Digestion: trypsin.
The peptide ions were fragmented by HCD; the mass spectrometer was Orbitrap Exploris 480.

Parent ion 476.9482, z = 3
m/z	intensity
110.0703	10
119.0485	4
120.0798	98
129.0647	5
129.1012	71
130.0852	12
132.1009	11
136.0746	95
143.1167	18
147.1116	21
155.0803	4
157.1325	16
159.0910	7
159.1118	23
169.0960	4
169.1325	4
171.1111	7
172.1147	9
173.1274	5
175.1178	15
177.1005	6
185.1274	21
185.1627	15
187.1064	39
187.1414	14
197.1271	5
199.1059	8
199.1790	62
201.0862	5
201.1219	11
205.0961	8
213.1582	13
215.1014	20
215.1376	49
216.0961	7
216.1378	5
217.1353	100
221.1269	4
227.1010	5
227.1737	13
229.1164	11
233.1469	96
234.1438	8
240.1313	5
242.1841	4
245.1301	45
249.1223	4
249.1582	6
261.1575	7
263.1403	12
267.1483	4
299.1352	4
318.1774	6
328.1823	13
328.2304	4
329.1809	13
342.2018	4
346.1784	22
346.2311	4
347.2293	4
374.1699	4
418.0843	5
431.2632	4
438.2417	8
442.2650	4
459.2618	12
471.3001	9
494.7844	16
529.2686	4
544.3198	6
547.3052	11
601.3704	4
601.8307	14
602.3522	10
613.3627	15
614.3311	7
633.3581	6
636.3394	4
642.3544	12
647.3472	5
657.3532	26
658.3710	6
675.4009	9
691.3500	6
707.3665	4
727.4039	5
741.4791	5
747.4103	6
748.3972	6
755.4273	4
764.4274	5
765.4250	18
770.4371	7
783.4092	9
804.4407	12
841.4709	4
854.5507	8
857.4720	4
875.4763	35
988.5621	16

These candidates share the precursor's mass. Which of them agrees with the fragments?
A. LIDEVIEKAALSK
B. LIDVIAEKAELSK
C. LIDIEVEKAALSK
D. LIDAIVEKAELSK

B - LIDVIAEKAELSK. Per candidate, the matched b and y ions number 8 for A, 15 for B, 8 for C and 11 for D.

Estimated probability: 99%
Annotated peaks: y1 at 147.1116, y2 at 234.1438, y3 at 347.2293, y5 at 547.3052, y6 at 675.4009, y7 at 804.4407, y8 at 875.4763, y8++ at 438.2417, y9 at 988.5621, y9++ at 494.7844, y10++ at 544.3198, y11++ at 601.8307, y12++ at 658.3710, b2 at 227.1737, b3 at 342.2018, y1-H2O at 129.1012, y1-NH3 at 130.0852, y8-H2O at 857.4720, a2 at 199.1790